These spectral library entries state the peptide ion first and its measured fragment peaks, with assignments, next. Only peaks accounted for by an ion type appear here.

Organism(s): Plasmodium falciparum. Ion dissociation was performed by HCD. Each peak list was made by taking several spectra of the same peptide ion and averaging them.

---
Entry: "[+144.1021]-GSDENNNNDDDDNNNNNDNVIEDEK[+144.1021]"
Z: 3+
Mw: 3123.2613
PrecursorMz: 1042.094
msms:
  229.094: 17  # int NN
  291.215: 66  # y1
  344.120: 9  # int NND
  402.248: 34  # y2-H2O
  404.191: 54  # b3
  420.258: 72  # y2
  533.233: 28  # b4
  535.285: 46  # y3
  646.320: 22  # y4-H2O
  647.273: 25  # b5
  664.328: 77  # y4
  761.318: 24  # b6
  762.312: 12  # b6+i
  777.412: 100  # y5
  875.363: 19  # b7
  876.477: 21  # y6
  989.402: 12  # b8
  990.524: 19  # y7
  1104.433: 12  # b9
  1105.421: 9  # b9+i
  1105.549: 16  # y8
Conf.: 99%

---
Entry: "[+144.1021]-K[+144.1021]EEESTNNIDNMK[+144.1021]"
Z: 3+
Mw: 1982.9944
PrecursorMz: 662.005
msms:
  145.109: 13  # whole tag
  260.137: 28  # y3-NH3²⁺
  291.215: 56  # y1
  338.200: 14  # b3²⁺
  402.721: 25  # b4²⁺
  422.256: 29  # y2
  437.231: 11  # b5-H2O²⁺
  446.236: 21  # b5²⁺
  487.756: 16  # b6-H2O²⁺
  519.272: 9  # y3-NH3
  536.299: 49  # y3
  544.776: 21  # b7-H2O²⁺
  553.782: 59  # b7²⁺
  601.797: 11  # b8-H2O²⁺
  602.291: 25  # b8-NH3²⁺
  610.803: 83  # b8²⁺
  633.315: 7  # y4-H2O
  634.300: 11  # y4-NH3
  651.325: 100  # y4
  656.330: 28  # precursor-NH3³⁺
  667.346: 9  # b9²⁺
  675.396: 9  # b3
  764.412: 13  # y5
  804.441: 12  # b4
  878.451: 9  # y6
Conf.: 99%

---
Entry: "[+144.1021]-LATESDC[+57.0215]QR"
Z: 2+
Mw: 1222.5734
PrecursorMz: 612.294
msms:
  145.107: 12  # whole tag
  175.119: 8  # y1
  258.192: 6  # b1
  412.267: 18  # b3-H2O
  446.181: 5  # y3-NH3
  463.208: 100  # y3
  541.308: 6  # b4-H2O
  559.321: 19  # b4
  578.235: 8  # y4
  603.290: 34  # precursor-H2O²⁺
  646.354: 5  # b5
  665.267: 47  # y5
  761.380: 25  # b6
  794.307: 28  # y6
  895.357: 33  # y7
  966.393: 67  # y8
Conf.: 99%

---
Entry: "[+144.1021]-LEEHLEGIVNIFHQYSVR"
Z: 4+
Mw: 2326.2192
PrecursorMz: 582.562
msms:
  110.071: 72  # imm. H
  136.076: 13  # imm. Y
  145.108: 11  # whole tag
  158.092: 5  # y1-NH3
  175.119: 23  # y1
  187.071: 7  # int EG
  214.119: 16  # int VN
  215.139: 9  # int LE-CO
  243.134: 8  # int LE
  258.193: 8  # b1
  270.181: 5  # int GIV
  285.134: 9  # int FH
  300.155: 17  # int LEG
  327.172: 53  # b4²⁺
  361.219: 12  # y3
  383.714: 16  # b5²⁺
  387.236: 14  # b2
  395.203: 17  # y6²⁺
  413.194: 4  # int FHQ
  448.236: 26  # b6²⁺
  468.738: 8  # y7²⁺
  476.747: 100  # b7²⁺
  488.285: 8  # a3
  516.279: 90  # b3
  525.284: 16  # y8²⁺
  533.289: 32  # b8²⁺
  578.307: 6  # precursor-NH3⁴⁺
  631.835: 16  # y10²⁺
  634.332: 8  # y5-H2O
  639.844: 39  # b10²⁺
  652.341: 86  # y5
  716.889: 8  # y12²⁺
  717.390: 14  # y12²⁺+i
  766.422: 10  # b5
  781.410: 13  # y13²⁺
  789.400: 73  # y6
  895.465: 6  # b6
  936.469: 43  # y7
  952.487: 9  # b7
  1049.553: 10  # y8
Conf.: 99%

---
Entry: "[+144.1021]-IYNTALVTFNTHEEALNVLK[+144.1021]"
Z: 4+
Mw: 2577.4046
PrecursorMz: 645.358
msms:
  110.071: 21  # imm. H
  136.076: 13  # imm. Y
  145.108: 38  # whole tag
  183.113: 3  # int VT-H2O
  185.165: 8  # int LV-CO
  186.124: 11  # int NV-CO
  201.123: 5  # int VT
  213.160: 4  # int LV
  214.118: 4  # int NV
  216.098: 4  # int NT
  221.128: 11  # int TF-CO
  228.134: 5  # int LN
  230.198: 10  # a1
  239.114: 8  # int TH
  249.123: 5  # int TF
  258.193: 20  # b1
  262.118: 4  # int FN
  267.108: 8  # int HE
  291.215: 100  # y1
  363.166: 3  # int TFN
  368.156: 3  # int THE
  396.151: 4  # int HEE
  404.299: 80  # y2
  421.257: 9  # b2
  467.189: 4  # int HEEA
  503.368: 14  # y3
  535.300: 20  # b3
  598.842: 4  # y9²⁺
  608.354: 3  # a4
  617.411: 13  # y4
  618.338: 24  # b4-H2O
  636.348: 20  # b4
  689.374: 13  # b5-H2O
  730.494: 3  # y5
  801.532: 3  # y6
  820.469: 12  # b6
  889.448: 4  # b14²⁺
  919.538: 3  # b7
  930.573: 3  # y7
  1059.618: 3  # y8
Conf.: 99%

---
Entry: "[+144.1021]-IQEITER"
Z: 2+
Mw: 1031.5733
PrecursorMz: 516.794
msms:
  102.055: 11  # imm. E
  145.109: 82  # whole tag
  158.093: 14  # y1-NH3
  175.120: 88  # y1
  197.129: 4  # int IT-H2O
  203.103: 4  # int TE-CO
  213.088: 4  # int TE-H2O
  215.140: 5  # int IT
  230.115: 3  # int QE-CO
  230.199: 18  # a1
  231.098: 9  # int TE
  240.099: 4  # int QE-H2O
  258.109: 11  # int QE
  258.194: 22  # b1
  287.136: 8  # y2-NH3
  304.163: 7  # y2
  353.183: 3  # int QEI-H2O
  371.194: 16  # int QEI
  386.253: 12  # b2
  388.184: 11  # y3-NH3
  405.211: 13  # y3
  487.302: 6  # a3
  501.273: 5  # y4-NH3
  507.791: 6  # precursor-H2O²⁺
  508.281: 8  # precursor-NH3²⁺
  600.386: 3  # a4
  628.381: 15  # b4
  629.327: 4  # y5-H2O
  647.338: 28  # y5
  711.419: 9  # b5-H2O
  729.430: 4  # b5
  757.386: 14  # y6-H2O
  758.372: 18  # y6-NH3
  775.397: 100  # y6
Conf.: 99%